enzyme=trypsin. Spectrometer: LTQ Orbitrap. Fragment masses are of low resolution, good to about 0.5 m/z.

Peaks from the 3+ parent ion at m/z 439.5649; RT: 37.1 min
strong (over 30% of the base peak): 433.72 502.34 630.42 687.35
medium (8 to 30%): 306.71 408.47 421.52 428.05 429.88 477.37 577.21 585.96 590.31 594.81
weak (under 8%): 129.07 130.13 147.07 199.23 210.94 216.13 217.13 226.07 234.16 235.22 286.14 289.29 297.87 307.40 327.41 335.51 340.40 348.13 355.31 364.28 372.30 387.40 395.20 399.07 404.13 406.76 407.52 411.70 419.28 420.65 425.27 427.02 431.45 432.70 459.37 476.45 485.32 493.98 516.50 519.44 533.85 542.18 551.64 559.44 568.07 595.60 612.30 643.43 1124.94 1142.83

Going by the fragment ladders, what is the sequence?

Since the precursor at m/z 439.5649 has charge 3+, its neutral mass is 1315.673 Da.

y ladder as read from the C-terminus, with water plus a proton (19.018) as the base:
y2 234.16: +215.14 = a gap consistent with K/Q + S, or N + T
y3 348.13: +113.97 = N
y4 477.37: +129.24 = E
y5 590.31: +112.94 = L/I
y6 687.35: +97.04 = P
Remaining mass between the last y ion and MH+: 629.33 = a gap that this step does not resolve

For the b series, read from the N-terminus and start from a proton (1.007):
b2 286.14: +285.13 = a gap consistent with E + R, or V + W
b3 387.40: +101.26 = T
b4 502.34: +114.94 = D
b5 630.42: +128.08 = K/Q

So far the sequence reads [gap 285.13]TD(K/Q)PLEN[gap 215.14], with masses in place of the unread parts. L is written for L/I.

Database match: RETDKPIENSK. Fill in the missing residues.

Gap 285.13 -> RE (285.144)
Gap 215.14 -> SK (215.127)
The whole peptide comes to 1315.673 Da, against 1315.673 measured.

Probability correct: 99%
Labelled peaks:
* 687.35 = y6
* 502.34 = b4
* 630.42 = b5
* 433.72 = precursor-H2O+++
* 408.47 = y7++
* 477.37 = y4
* 306.71 = b5-H2O++
* 577.21 = b10-H2O++ or b10-NH3++
* 590.31 = y5
* 585.96 = b10++
* 286.14 = b2
* 420.65 = b7++
* 387.40 = b3
* 234.16 = y2
* 348.13 = y3
* 612.30 = b5-H2O
* 355.31 = b6-H2O++
* 216.13 = y2-H2O
* 364.28 = b6++
* 459.37 = y4-H2O